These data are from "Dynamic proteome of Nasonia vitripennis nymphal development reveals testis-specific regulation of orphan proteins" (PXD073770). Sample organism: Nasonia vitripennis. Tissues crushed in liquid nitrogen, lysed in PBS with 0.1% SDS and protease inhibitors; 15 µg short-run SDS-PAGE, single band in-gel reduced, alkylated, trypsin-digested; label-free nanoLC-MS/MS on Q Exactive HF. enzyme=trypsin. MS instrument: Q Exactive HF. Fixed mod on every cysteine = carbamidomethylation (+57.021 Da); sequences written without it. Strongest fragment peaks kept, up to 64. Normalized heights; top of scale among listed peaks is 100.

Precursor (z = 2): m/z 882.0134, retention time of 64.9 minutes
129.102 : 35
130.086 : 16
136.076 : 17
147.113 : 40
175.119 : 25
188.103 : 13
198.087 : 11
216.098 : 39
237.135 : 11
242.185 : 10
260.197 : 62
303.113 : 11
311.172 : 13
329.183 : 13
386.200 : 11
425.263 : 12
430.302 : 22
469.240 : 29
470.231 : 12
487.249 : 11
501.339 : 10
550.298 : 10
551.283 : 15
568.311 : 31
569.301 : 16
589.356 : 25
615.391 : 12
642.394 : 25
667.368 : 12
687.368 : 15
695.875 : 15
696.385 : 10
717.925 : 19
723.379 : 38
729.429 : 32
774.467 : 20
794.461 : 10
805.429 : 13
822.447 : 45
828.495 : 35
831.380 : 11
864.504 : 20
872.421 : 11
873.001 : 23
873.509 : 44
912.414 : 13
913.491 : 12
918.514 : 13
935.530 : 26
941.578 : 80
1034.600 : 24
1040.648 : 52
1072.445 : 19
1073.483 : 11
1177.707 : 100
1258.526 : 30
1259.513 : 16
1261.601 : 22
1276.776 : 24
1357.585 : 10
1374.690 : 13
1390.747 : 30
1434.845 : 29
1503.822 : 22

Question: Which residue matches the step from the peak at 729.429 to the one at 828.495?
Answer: The spacing of 99.066 matches valine (V), whose residue mass is 99.068.

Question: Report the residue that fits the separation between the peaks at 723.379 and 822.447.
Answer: The two peaks differ by 99.068; this matches valine (V), residue mass 99.068.

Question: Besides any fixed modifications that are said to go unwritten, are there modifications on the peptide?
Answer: Nope.

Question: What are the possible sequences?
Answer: NTLGTVHVLVNNAGILK 99%

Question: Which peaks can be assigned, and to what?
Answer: 1177.71 [y11], 941.58 [y9], 260.20 [y2], 1040.65 [y10], 822.45 [b8], 873.51 [parent-H2O²⁺ isotope], 147.11 [y1], 216.10 [b2], 723.38 [b7], 129.10 [y1-H2O], 828.50 [y8], 729.43 [y7], 568.31 [b6-H2O], 1390.75 [b14], 1434.85 [y14], 469.24 [b5-H2O], 935.53 [b9], 589.36 [y11²⁺], 1276.78 [y12], 1034.60 [b10], 873.00 [parent-H2O²⁺], 1503.82 [b15], 430.30 [y4], 774.47 [y15²⁺], 717.93 [y14²⁺], 130.09 [y1-NH3], 695.88 [b14²⁺], 687.37 [b14-NH3²⁺], 329.18 [b3], 311.17 [b3-H2O], 188.10 [a2], 667.37 [b13²⁺], 487.25 [b5], 198.09 [b2-H2O], 237.14 [internal VH], 386.20 [b4], 242.19 [y2-H2O], 501.34 [y5]
Probable second peptide in the scan: GIFHNDDKTFLVWCNEEDHLR/3 at m/z 882.41, with 175.12 [y1], 425.26 [y3], 912.41 [y7], 1072.45 [y8], 1258.53 [y9]